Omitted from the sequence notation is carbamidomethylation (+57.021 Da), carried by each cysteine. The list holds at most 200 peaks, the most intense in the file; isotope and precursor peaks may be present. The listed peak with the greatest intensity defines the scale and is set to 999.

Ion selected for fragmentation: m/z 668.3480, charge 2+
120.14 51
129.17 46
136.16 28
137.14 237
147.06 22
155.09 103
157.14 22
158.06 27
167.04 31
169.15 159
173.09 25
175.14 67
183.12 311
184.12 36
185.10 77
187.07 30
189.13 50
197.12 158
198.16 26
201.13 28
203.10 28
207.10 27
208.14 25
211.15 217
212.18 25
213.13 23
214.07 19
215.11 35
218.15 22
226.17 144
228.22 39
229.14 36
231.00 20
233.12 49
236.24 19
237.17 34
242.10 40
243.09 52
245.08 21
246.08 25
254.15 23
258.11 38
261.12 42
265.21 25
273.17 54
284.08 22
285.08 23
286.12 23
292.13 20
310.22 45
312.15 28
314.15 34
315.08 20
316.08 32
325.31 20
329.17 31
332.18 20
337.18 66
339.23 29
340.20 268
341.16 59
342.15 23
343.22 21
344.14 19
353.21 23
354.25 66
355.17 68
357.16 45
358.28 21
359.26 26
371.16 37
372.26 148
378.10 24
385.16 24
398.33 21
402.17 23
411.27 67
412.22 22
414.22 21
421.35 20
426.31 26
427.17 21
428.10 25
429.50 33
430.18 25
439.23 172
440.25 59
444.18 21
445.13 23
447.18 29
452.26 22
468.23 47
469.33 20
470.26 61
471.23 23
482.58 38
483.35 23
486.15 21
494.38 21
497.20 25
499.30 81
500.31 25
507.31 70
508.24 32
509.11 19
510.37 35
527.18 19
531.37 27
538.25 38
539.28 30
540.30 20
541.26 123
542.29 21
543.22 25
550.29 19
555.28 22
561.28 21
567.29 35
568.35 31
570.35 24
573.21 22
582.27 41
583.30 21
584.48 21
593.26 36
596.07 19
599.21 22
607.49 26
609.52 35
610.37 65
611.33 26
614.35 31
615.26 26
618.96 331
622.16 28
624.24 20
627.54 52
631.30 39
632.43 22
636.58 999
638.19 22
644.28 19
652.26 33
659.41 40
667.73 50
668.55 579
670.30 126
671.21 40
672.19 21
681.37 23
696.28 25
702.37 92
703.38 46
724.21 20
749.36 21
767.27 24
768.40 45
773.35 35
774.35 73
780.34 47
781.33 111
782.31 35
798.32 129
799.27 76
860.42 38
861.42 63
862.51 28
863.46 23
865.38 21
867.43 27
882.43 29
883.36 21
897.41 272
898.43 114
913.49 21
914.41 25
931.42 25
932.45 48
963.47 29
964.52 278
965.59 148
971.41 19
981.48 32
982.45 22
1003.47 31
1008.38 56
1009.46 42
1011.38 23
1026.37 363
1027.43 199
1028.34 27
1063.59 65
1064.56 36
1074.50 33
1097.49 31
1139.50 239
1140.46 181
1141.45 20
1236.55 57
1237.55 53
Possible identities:
- VPLEVQEADEAK[Label:13C(6)15N(2)]	99%
Modified residues: a heavy SILAC label on K12; Chemical formula: C51[13C]6H94N12[15N]2O22; Precursor error: +0.4 ppm; Intensity explained: 36%; Organism: Homo sapiens; Neutral mass: 1334.681 Da
Peak identities: {"137.14": "y1-H2O", "155.09": "y1", "169.15": "a2", "197.12": "b2", "226.17": "y2", "292.13": "b3-H2O", "310.22": "b3", "337.18": "y3-H2O", "355.17": "y3", "411.27": "a4", "439.23": "b4", "440.25": "b4 isotope", "470.26": "y4", "471.23": "y4 isotope", "538.25": "b5", "541.26": "y5", "542.29": "y5 isotope", "618.96": "y11++", "652.26": "y6-H2O", "780.34": "y7-H2O", "781.33": "y7-NH3", "782.31": "y7-NH3 isotope", "798.32": "y7", "799.27": "y7 isotope", "897.41": "y8", "898.43": "y8 isotope", "963.47": "b9-H2O", "964.52": "b9-NH3", "965.59": "b9-NH3 isotope", "981.48": "b9", "982.45": "b9 isotope", "1026.37": "y9", "1027.43": "y9 isotope", "1139.50": "y10", "1140.46": "y10 isotope", "1236.55": "y11", "1237.55": "y11 isotope"}

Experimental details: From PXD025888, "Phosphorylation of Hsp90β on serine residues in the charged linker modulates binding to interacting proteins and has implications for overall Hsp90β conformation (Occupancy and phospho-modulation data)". The sample under study is from Homo sapiens. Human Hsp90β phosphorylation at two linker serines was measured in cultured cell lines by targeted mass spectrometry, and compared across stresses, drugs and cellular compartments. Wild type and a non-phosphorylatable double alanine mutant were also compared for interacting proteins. The instrument was Orbitrap Fusion. Expect fragment mass errors of up to 0.5 m/z.